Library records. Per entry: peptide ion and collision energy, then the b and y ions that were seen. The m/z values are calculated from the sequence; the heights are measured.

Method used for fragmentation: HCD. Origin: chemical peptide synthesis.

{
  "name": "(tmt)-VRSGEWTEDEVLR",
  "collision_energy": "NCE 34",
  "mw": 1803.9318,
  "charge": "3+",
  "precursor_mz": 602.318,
  "masses": [175.119, 243.174, 286.690, 288.203, 315.200, 329.239, 379.722, 387.271, 472.761, 516.314, 523.285, 587.806, 629.393, 631.341, 645.320, 709.841, 758.436, 759.375, 760.384, 815.917, 861.431, 944.515, 1045.563, 1047.510, 1176.553, 1233.575, 1289.632, 1320.607, 1418.675],
  "heights": [78, 8, 1, 10, 3, 8, 29, 20, 10, 49, 8, 15, 2, 30, 100, 63, 11, 11, 28, 6, 34, 3, 5, 17, 2, 5, 9, 7, 8],
  "ion": ["y1", "b2(2+)", "b3(2+)", "y2", "b4(2+)", "b1", "b5(2+)", "y3", "b6(2+)", "y4", "b7(2+)", "b8(2+)", "b4", "y5", "b9(2+)", "b10(2+)", "b5", "b11(2+)", "y6", "b12(2+)", "y7", "b6", "b7", "y8", "y9", "y10", "b9", "y11", "b10"]
}

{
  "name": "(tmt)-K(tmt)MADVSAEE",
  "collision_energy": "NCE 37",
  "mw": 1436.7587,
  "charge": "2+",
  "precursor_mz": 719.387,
  "masses": [148.060, 277.103, 452.770, 502.304, 545.820, 581.339, 587.428, 645.860, 718.469, 789.506, 904.533, 1003.601, 1090.633],
  "heights": [4, 2, 100, 17, 38, 12, 5, 8, 2, 1, 12, 2, 2],
  "ion": ["y1", "y2", "b4(2+)", "b5(2+)", "b6(2+)", "b7(2+)", "b1", "b8(2+)", "b2", "b3", "b4", "b5", "b6"]
}

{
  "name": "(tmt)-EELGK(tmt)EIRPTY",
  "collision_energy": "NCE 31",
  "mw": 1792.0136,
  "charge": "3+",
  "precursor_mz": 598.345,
  "masses": [182.081, 283.129, 359.213, 380.182, 488.255, 508.313, 572.834, 596.848, 601.339, 629.376, 649.367, 653.390, 707.427, 717.911],
  "heights": [17, 6, 11, 39, 17, 14, 100, 9, 5, 22, 42, 23, 11, 21],
  "ion": ["y1", "y2", "b1", "y3", "b2", "b5(2+)", "b6(2+)", "y8(2+)", "b3", "b7(2+)", "y5", "y9(2+)", "b8(2+)", "y10(2+)"]
}

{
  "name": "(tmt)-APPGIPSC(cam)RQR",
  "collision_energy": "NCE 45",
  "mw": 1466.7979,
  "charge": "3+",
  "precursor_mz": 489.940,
  "masses": [175.119, 301.207, 303.178, 310.158, 398.260, 402.201, 459.279, 487.253, 495.313, 535.780, 552.334, 584.306, 665.418, 706.341, 803.394, 916.478, 973.500, 1070.552],
  "heights": [42, 100, 7, 1, 23, 13, 1, 2, 6, 21, 53, 10, 2, 2, 11, 1, 2, 3],
  "ion": ["y1", "b1", "y2", "y4(2+)", "b2", "y6(2+)", "y3", "y8(2+)", "b3", "y9(2+)", "b4", "y10(2+)", "b5", "y5", "y6", "y7", "y8", "y9"]
}

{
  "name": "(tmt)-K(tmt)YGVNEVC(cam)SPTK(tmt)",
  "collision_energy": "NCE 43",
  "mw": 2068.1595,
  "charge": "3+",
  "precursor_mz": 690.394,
  "masses": [287.692, 294.218, 375.749, 376.276, 404.260, 453.794, 477.323, 510.816, 574.376, 575.337, 587.428, 624.871, 661.408, 704.887, 750.491, 807.513, 821.439, 906.581, 920.507, 1020.624, 1149.667, 1163.593, 1248.735],
  "heights": [13, 18, 15, 73, 61, 34, 43, 100, 84, 89, 25, 15, 29, 3, 7, 11, 22, 6, 6, 10, 8, 1, 2],
  "ion": ["y3(2+)", "b1(2+)", "b2(2+)", "y1", "b3(2+)", "b4(2+)", "y2", "b5(2+)", "y3", "b6(2+)", "b1", "b7(2+)", "y4", "b8(2+)", "b2", "b3", "y5", "b4", "y6", "b5", "b6", "y8", "b7"]
}

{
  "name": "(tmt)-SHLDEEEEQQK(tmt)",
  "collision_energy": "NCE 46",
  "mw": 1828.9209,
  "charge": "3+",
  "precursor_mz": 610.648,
  "masses": [227.634, 317.202, 341.690, 376.276, 406.211, 454.261, 470.732, 504.334, 567.345, 632.393, 682.372, 761.435, 811.415, 940.457],
  "heights": [13, 28, 76, 66, 22, 100, 7, 28, 15, 9, 40, 4, 11, 7],
  "ion": ["b2(2+)", "b1", "b4(2+)", "y1", "b5(2+)", "b2", "b6(2+)", "y2", "b3", "y3", "b4", "y4", "b5", "b6"]
}

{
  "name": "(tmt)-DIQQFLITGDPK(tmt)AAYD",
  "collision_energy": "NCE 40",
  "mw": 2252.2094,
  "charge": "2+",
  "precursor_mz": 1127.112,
  "masses": [345.197, 458.281, 586.340, 714.398, 796.440, 861.467, 893.493, 908.024, 974.551, 1008.520, 1065.541, 1087.635, 1166.589, 1188.683, 1245.704, 1360.731],
  "heights": [100, 42, 57, 66, 7, 53, 74, 2, 32, 3, 3, 9, 5, 3, 2, 9],
  "ion": ["b1", "b2", "b3", "b4", "y5", "b5", "y6", "b12(2+)", "b6", "y7", "y8", "b7", "y9", "b8", "b9", "b10"]
}

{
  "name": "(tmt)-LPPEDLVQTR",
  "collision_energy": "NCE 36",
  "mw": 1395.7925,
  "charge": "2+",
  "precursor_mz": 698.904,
  "masses": [175.119, 276.167, 343.254, 404.225, 440.307, 479.254, 503.294, 527.780, 616.378, 666.402, 731.405, 781.429, 860.447, 894.513, 957.500, 993.582, 1054.553, 1121.640, 1222.688],
  "heights": [6, 2, 61, 3, 3, 10, 2, 32, 27, 1, 8, 14, 4, 6, 16, 4, 100, 2, 2],
  "ion": ["y1", "y2", "b1", "y3", "b2", "y8(2+)", "y4", "y9(2+)", "y5", "b4", "y6", "b5", "y7", "b6", "y8", "b7", "y9", "b8", "b9"]
}